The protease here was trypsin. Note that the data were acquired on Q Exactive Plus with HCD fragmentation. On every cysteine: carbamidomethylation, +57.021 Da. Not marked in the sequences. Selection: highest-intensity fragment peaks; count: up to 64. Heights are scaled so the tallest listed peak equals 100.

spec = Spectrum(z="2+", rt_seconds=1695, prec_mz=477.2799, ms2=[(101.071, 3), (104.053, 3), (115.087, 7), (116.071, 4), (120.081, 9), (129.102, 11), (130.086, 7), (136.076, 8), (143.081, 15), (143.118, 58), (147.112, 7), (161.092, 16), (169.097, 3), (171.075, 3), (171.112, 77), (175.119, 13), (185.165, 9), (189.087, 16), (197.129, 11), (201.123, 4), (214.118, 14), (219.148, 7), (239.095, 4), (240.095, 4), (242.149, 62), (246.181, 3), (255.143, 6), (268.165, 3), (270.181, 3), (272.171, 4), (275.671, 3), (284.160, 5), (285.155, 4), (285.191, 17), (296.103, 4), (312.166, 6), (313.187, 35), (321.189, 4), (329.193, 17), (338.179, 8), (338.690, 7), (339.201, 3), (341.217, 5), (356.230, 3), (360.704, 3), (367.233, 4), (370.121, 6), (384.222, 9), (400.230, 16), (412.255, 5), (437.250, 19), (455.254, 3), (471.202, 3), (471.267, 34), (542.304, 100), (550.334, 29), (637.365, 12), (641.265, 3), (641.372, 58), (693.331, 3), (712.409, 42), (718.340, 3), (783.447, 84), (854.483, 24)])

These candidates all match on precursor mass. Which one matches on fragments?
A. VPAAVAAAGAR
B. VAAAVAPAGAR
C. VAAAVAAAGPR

(C)
Totals of matched b and y ions: 5 for A, 12 for B and 15 for C.

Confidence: 99%
Assigned peaks: 175.119 y1 | 272.171 y2 | 329.193 y3 | 400.230 y4 | 471.267 y5 | 542.304 y6 | 641.372 y7 | 321.189 y7^2 | 712.409 y8 | 783.447 y9 | 854.483 y10 | 171.112 b2 | 242.149 b3 | 313.187 b4 | 412.255 b5 | 255.143 y2-17 | 312.166 y3-17 | 143.118 a2 | 285.191 a4 | 115.087 internal AA-28 | 143.081 internal AA | 214.118 internal AAA